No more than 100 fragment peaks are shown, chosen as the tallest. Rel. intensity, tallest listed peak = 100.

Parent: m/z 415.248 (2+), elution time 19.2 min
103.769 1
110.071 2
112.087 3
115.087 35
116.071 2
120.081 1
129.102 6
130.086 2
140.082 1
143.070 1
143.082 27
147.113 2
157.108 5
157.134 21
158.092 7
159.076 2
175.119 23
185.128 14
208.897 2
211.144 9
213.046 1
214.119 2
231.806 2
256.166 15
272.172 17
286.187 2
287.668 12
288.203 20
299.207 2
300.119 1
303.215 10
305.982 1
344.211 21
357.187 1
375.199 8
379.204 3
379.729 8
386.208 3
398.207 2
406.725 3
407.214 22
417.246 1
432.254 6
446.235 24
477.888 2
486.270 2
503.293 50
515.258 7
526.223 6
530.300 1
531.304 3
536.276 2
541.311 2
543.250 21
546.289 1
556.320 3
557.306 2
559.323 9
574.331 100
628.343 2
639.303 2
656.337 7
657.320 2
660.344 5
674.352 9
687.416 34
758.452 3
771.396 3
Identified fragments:
m/z 147.113: y1 +K
m/z 303.215: y2 +R
m/z 432.254: y3 +E
m/z 503.293: y4 +A
m/z 574.331: y5 +A
m/z 287.668: y5^2
m/z 687.416: y6 +L
m/z 344.211: y6^2
m/z 758.452: y7 +A
m/z 379.729: y7^2
m/z 143.082: b2 +AA
m/z 256.166: b3 +L
m/z 129.102: y1-H2O
m/z 130.086: y1-NH3
m/z 286.187: y2-NH3
m/z 486.270: y4-NH3
m/z 556.320: y5-H2O
m/z 557.306: y5-NH3
m/z 115.087: a2
m/z 157.134: internal AL-CO
m/z 185.128: internal AL
m/z 357.187: internal AER
m/z 112.087: imm R-NH3
Rank 1: AALAAERK - 99%
Modifications: none | Elemental formula: C35H64N12O11 | Share of listed intensity explained: 60% | Cleavages seen: 7 of 7 | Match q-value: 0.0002 | Observed mass: 828.481 Da | Residues whose order the peaks leave open: none

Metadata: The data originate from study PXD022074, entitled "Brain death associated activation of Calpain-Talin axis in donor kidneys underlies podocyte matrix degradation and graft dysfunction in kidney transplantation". Sample origin: Homo sapiens. Sample details: run type: fraction series; material: kidney cortex biopsy, pooled; fraction: gel slice 08. Digestion was done with trypsin. Data were collected on Q Exactive HF.